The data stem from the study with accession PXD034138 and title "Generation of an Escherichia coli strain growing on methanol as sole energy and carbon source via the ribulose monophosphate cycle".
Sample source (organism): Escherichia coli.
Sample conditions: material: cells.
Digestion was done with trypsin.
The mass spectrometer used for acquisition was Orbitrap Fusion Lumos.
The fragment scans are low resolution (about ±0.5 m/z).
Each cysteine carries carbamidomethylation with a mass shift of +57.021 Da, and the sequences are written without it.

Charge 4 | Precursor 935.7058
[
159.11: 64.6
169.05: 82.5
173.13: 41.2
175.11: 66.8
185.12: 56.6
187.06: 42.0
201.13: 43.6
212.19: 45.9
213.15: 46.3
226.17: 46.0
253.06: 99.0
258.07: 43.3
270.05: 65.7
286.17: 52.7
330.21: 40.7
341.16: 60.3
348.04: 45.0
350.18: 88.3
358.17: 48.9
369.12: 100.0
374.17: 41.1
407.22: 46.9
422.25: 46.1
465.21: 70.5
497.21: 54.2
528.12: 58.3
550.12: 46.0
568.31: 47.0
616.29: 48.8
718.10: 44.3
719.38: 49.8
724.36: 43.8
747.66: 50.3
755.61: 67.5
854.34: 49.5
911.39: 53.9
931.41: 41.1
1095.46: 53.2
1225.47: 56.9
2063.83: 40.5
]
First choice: VIHDISEMNRIEPGDVLVTDM(ox)TDPDWEPIMKK
Confidence: likely, 75%
Other possibilities: VIHDISEM(ox)NRIEPGDVLVTDMTDPDWEPIMKK, unlikely, 10%; something else, unlikely, 15%
Same sequence; the site is what is uncertain.
Protein: Phosphoenolpyruvate synthase (ppsA, P23538)
Neutral mass: 3738.794 Da
Peak assignments (top candidate): Imm-W (159.11) | a2 (185.12) | b2 (213.15) | b3 (350.18) | b4 (465.21) | y5 (616.29) | b12^2 (719.38) | b15^2 (854.34) | y15^2 (911.39)